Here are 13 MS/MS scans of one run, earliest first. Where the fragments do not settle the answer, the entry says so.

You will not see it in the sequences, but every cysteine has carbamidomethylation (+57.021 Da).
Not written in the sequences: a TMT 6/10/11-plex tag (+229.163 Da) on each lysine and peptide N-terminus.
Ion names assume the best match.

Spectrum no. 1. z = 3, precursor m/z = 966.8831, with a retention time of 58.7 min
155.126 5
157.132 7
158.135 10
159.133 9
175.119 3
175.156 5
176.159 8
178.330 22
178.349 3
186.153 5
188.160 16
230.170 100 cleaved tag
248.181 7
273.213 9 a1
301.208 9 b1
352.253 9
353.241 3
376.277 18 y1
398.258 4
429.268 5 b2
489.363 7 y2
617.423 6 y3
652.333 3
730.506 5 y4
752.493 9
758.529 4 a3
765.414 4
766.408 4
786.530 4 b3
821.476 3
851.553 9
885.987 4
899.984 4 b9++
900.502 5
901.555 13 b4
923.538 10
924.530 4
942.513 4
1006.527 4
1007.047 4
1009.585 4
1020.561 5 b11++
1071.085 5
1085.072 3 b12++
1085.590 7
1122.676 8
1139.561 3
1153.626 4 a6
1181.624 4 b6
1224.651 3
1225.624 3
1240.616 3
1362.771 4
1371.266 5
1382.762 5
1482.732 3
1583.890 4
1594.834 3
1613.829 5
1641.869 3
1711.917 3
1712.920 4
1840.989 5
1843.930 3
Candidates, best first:
1. AQKDEEKMEIQEIQLK with a sodium ion in place of a proton (+21.982 Da) (unlocalised) (confidence 0.90)

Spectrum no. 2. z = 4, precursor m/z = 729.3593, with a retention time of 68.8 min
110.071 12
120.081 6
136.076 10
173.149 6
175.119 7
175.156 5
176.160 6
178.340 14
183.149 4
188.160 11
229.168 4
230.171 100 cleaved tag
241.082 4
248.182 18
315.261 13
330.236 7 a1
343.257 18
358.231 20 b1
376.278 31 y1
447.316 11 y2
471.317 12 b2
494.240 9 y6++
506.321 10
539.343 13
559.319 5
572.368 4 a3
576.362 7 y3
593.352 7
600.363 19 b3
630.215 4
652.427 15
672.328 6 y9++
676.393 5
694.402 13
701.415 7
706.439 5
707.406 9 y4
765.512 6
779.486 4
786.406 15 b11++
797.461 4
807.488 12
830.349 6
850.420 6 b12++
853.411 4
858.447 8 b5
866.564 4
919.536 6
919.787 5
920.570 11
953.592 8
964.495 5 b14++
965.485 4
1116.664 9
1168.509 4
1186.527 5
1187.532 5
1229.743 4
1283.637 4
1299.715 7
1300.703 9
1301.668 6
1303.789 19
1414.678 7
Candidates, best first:
1. QLEEERNSLQDQLDEEMEAK, carrying a sodium ion in place of a proton (+21.982 Da) at an undetermined site (confidence 0.90)

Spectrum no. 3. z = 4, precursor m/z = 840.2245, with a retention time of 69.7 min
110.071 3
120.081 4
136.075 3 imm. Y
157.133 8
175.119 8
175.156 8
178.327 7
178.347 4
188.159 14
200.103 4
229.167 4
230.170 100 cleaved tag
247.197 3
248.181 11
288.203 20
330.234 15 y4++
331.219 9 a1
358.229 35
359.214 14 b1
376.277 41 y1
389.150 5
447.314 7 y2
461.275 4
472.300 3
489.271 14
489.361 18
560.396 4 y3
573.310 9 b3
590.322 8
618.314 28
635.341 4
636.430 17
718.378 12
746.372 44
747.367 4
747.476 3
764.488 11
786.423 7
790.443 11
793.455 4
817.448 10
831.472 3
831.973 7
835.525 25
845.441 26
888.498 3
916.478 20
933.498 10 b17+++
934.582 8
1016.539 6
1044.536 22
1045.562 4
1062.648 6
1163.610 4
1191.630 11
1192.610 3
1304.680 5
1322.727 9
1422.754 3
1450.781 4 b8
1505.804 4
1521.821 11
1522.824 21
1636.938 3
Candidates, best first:
1. EVDLKDYEDQQKQLEQVIAK plus a sodium ion in place of a proton (+21.982 Da), site not determined (confidence 0.40)
2. another sequence or form (confidence 0.60)

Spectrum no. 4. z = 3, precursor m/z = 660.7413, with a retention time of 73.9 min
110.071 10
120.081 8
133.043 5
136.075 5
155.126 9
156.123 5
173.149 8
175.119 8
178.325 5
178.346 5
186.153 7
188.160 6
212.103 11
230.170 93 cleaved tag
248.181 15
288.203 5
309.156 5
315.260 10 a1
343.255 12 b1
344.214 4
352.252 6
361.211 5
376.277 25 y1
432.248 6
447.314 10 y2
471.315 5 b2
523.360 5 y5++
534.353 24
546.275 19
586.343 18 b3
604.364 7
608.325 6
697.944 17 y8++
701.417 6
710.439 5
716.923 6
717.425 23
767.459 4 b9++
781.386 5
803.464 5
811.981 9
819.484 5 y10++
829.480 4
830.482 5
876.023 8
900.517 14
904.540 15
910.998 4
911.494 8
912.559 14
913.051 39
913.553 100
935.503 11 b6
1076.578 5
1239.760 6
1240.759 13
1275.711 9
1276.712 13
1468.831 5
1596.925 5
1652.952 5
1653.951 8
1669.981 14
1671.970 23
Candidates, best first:
1. LQDLVDKLQAK + a sodium ion in place of a proton (+21.982 Da) (site open) (confidence 0.90)

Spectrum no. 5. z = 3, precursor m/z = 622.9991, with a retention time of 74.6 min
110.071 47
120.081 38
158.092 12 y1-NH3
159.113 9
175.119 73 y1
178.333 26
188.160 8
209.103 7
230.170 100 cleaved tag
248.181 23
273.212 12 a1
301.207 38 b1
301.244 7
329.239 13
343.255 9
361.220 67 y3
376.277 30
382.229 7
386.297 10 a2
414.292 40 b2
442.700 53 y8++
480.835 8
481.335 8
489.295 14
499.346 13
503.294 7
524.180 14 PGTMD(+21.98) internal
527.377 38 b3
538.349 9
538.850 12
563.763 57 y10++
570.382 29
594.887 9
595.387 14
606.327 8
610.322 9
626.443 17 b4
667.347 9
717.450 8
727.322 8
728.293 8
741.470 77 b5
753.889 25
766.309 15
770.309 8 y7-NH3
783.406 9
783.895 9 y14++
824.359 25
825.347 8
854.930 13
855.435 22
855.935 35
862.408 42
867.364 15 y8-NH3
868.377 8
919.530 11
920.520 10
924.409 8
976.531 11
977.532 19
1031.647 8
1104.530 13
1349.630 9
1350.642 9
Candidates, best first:
1. AILVDLEPGTMDSVR with a sodium ion in place of a proton (+21.982 Da); the site is not settled (confidence 0.90)

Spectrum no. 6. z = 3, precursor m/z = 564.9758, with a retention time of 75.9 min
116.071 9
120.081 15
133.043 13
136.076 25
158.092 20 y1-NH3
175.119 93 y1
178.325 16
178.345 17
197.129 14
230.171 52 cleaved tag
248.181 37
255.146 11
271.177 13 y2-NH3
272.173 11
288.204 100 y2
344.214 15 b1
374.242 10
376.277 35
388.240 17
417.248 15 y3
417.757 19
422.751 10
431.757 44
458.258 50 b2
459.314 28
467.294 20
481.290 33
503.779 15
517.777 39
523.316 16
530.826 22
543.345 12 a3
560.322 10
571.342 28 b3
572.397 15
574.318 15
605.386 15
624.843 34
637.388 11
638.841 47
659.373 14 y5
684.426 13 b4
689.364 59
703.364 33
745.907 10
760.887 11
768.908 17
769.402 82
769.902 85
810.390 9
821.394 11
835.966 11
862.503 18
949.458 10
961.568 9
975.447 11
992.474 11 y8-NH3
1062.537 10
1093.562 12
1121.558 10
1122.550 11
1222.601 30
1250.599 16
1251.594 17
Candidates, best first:
1. NNLLQAELEELR + a sodium ion in place of a proton (+21.982 Da) (site open) (confidence 0.90)

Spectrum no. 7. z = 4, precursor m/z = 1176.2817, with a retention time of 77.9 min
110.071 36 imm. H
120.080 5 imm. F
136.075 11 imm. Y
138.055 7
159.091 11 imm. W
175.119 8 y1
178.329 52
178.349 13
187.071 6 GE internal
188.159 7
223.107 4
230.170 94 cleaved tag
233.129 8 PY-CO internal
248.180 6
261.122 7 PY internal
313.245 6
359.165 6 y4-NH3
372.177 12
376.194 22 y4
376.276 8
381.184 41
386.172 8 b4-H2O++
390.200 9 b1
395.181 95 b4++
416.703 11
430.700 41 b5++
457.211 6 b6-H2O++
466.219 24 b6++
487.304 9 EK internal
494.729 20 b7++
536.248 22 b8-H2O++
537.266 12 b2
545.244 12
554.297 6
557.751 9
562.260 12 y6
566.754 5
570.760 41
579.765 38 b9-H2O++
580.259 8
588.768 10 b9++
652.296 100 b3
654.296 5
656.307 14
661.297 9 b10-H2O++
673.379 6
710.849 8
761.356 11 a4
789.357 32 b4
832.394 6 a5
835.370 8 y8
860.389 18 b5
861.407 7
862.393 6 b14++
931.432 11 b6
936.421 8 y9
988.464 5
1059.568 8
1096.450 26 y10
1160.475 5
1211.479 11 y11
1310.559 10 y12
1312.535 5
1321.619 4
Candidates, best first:
1. CFDHAAGTSYVVGETWEKPYQ(+0.98)GWMMVDCTCLGEGSGR via the M+1 peak (confidence 0.50)
2. CFDHAAGTSYVVGETWEKPYQGWMMVDCTCLGEGSGR via the M+2 peak (confidence 0.40)

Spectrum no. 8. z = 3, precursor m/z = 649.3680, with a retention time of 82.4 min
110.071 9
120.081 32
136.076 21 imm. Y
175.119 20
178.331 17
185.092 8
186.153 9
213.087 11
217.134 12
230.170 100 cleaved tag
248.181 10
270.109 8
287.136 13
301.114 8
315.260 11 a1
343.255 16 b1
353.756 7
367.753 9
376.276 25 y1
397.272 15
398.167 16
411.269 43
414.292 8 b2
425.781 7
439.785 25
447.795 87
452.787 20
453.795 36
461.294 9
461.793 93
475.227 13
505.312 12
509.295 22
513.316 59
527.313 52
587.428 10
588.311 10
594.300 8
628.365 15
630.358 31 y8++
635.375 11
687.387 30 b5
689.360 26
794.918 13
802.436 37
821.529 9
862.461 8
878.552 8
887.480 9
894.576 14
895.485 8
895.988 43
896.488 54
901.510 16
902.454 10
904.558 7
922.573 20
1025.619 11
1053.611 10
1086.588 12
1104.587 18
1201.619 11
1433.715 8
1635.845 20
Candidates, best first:
1. LASADIETYLLEK and a sodium ion in place of a proton (+21.982 Da), position not fixed by the fragments (confidence 0.30)
2. another sequence or form (confidence 0.70)

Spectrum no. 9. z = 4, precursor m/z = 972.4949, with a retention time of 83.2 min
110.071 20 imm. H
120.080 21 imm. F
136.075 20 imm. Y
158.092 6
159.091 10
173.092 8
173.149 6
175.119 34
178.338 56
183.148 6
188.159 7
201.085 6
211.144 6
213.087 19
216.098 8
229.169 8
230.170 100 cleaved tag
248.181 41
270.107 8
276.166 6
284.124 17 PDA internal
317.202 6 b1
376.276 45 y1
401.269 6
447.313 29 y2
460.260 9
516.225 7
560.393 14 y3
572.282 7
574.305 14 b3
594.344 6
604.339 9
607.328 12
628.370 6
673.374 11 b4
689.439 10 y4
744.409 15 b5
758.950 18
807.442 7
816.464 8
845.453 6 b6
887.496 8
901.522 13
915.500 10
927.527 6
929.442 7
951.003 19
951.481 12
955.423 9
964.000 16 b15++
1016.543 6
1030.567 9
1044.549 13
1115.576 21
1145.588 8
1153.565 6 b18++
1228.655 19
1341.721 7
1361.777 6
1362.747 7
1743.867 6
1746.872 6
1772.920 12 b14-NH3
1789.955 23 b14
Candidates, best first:
1. SQEVATNANYRNVIHTYN(+0.98)MLPDAMSFELAK (confidence 0.80)
2. another sequence or form (confidence 0.20)

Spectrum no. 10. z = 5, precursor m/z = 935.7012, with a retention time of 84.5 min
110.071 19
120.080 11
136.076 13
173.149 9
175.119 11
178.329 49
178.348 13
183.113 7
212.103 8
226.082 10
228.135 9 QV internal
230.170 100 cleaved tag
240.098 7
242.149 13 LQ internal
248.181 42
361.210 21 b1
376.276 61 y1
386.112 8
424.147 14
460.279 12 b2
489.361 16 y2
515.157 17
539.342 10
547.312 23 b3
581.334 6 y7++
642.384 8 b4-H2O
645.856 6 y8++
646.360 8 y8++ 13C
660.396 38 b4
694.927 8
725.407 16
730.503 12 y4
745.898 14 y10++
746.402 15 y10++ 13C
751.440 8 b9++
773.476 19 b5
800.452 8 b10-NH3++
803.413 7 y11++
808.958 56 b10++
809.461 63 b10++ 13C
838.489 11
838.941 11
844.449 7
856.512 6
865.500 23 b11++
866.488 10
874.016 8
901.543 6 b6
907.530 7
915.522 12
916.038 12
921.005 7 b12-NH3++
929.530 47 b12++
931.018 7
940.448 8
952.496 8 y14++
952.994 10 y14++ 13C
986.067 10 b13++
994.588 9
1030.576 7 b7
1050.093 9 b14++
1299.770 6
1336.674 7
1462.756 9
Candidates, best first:
1. MVSLLQEKNDLQLQVQAEQDNLADAEERCDQLIK via the M+2 peak (confidence 0.95)

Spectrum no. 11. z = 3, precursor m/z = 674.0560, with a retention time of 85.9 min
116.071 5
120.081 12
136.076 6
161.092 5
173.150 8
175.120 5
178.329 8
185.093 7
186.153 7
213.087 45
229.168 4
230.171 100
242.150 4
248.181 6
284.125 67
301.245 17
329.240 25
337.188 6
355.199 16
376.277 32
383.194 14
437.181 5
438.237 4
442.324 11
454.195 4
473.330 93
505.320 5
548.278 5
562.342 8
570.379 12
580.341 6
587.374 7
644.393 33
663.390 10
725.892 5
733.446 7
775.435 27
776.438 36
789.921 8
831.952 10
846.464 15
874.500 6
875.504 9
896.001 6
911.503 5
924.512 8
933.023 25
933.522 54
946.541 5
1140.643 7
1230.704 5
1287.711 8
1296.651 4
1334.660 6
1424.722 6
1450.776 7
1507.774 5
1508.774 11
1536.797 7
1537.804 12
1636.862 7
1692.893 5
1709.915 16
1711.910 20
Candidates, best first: none found

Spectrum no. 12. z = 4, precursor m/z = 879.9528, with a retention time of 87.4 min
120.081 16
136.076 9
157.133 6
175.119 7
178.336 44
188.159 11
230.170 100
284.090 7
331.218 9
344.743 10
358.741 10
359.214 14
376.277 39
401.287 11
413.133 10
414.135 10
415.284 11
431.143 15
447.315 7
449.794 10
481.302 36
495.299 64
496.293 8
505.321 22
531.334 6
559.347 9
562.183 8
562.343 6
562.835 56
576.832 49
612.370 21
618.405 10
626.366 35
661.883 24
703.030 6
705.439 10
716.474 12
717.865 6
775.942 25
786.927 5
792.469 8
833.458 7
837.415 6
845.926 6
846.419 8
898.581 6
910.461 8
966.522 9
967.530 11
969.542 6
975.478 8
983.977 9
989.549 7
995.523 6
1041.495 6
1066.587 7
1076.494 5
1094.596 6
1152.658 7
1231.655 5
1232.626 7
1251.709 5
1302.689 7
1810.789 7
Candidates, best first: not identified

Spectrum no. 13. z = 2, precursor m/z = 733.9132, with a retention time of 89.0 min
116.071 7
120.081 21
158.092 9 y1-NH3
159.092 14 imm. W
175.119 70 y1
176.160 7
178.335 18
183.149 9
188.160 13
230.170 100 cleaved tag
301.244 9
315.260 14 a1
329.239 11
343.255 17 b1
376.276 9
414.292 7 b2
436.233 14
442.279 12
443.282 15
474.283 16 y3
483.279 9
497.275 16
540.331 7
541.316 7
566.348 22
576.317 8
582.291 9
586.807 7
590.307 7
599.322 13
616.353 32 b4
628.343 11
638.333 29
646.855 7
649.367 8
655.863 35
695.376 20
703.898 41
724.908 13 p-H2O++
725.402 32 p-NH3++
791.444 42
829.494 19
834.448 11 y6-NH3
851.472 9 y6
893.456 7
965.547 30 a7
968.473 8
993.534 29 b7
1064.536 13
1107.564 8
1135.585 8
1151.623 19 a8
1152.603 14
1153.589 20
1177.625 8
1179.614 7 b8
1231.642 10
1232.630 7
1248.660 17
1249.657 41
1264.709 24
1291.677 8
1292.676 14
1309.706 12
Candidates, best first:
1. LASDLLEWIR with a sodium ion in place of a proton (+21.982 Da) (unlocalised) (confidence 0.90)

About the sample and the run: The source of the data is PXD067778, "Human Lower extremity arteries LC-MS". Species: Homo sapiens. The study screens proteins in lower extremity arteries from patients with type 2 diabetes and from non-diabetic controls to find therapeutic targets for diabetic vascular complications. Three diabetic and three control artery samples, obtained at amputation, were labelled with a 6-plex TMT and measured together in repeated injections. Sample conditions: material: lower extremity artery. Digestion: trypsin. Instrument: TripleTOF 5600, HCD.